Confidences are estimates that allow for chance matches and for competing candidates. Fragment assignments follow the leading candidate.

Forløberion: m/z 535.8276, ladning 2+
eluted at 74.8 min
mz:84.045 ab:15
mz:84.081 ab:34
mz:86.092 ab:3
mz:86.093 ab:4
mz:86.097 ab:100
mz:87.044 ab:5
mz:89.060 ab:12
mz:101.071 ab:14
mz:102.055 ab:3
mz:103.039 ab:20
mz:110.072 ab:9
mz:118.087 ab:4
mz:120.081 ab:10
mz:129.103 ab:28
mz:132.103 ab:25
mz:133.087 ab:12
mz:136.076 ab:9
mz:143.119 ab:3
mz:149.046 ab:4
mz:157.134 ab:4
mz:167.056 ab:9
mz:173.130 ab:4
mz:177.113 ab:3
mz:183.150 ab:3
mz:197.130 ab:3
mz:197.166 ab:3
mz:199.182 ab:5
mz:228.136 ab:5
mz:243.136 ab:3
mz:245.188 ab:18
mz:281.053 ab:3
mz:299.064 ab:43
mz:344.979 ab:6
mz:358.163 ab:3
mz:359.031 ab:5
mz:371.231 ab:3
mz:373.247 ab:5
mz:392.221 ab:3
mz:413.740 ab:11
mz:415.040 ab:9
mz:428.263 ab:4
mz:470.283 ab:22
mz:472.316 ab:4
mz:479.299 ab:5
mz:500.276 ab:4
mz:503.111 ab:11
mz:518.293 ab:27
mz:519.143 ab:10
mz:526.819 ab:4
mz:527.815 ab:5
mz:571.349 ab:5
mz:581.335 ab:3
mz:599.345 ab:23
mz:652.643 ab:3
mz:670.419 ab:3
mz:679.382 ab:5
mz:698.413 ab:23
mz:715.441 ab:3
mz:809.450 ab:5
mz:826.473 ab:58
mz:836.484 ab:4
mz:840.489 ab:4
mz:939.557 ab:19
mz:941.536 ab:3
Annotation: 84.045 = Imm-E-H2O | 84.081 = Imm-K-NH3 | 86.097 = Imm-L/I | 101.071 = Imm-Q | 102.055 = Imm-E | 132.103 = y1 | 228.136 = int VQ | 243.136 = int LE | 245.188 = y2 | 358.163 = int EEV | 371.231 = b3 | 373.247 = y3 | 413.740 = b7 2+ | 470.283 = b8 2+ | 472.316 = y4 | 500.276 = b4 | 571.349 = a5 | 581.335 = b5-H2O | 599.345 = b5 | 670.419 = a6 | 698.413 = b6 | 809.450 = b7-NH3 | 826.473 = b7 | 939.557 = b8
Top hit: KLEEVVQIL
Match probability: 0.99
Close rivals: -
Mods: none | Elemental formula: C49H87N11O15 | Error: +2.2 ppm | Share of listed intensity explained: 57% | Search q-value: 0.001 | Protein: Inosine triphosphate pyrophosphatase (ITPA, Q9BY32) | Position in protein: 19-27 | Protein's organism: Homo sapiens | Precursor neutral mass: 1069.641 Da | Residues whose order the peaks leave open: K1-E3

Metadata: Organism of origin: Homo sapiens. Sample conditions: run type: fraction series; strain: SK-N-MC expressing HLA-A*02:01; material: cells; health: Ewing sarcoma; treatment: interferon gamma; dose: 100 IU/mL; time: 24 h; extract: HLA class I peptides (bb7.2 immunoprecipitation); fraction: 6. No digest: the peptides were measured without adding a protease. The mass spectrometer used was Orbitrap Fusion, with HCD as the fragmentation method.